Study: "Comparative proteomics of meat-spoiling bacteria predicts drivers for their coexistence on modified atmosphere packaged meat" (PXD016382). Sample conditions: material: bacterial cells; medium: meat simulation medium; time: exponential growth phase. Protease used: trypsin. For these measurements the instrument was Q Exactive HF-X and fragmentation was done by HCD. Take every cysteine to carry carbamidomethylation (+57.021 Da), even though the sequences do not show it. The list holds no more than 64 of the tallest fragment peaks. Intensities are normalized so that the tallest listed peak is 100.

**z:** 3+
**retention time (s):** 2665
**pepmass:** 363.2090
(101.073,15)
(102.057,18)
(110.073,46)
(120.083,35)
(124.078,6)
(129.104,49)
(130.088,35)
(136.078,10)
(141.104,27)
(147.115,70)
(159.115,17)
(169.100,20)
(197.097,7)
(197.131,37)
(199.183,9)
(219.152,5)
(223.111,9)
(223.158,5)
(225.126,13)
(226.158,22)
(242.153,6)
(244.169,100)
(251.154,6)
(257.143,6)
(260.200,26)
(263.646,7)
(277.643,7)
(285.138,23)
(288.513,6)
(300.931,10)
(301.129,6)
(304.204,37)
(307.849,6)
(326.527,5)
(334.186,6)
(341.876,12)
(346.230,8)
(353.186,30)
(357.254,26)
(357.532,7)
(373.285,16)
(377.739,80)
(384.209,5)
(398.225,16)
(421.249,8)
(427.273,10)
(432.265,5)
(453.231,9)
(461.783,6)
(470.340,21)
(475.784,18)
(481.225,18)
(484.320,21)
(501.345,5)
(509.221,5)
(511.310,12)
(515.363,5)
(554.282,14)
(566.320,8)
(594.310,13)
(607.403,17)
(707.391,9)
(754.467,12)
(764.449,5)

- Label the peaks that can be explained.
  y1 at 147.115, y2 at 244.169, y3 at 357.254, y4 at 470.340, y5 at 607.403, y5^2 at 304.204, y6 at 754.467, y6^2 at 377.739, y7^2 at 427.273, y1-18 at 129.104, y1-17 at 130.088, y2-18 at 226.158, y8-18^2 at 461.783, b5-64 at 554.282, p-64^3 at 341.876, p-17^3 at 357.532, internal HI-28 at 223.158, internal HI at 251.154, internal FH-28 at 257.143, internal FH at 285.138, internal VFH at 384.209, internal FHI at 398.225, internal FHIL at 511.310, H immonium at 110.073, F immonium at 120.083

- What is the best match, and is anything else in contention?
  M[Oxidation]SVFHILPK 0.99

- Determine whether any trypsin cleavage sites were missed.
  Count: 0.

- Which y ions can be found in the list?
  y1, y2, y3, y4, y5, y6 and y7.

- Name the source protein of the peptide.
  Insulinase family protein (MX635_06800, A0AAW8RB65, Carnobacterium divergens), residues 420 to 428 (other genes whose proteins hold it: 1).

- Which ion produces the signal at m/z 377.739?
  The peak at m/z 377.739 is y6^2: the last 6 residues (FHILPK), charge 2+.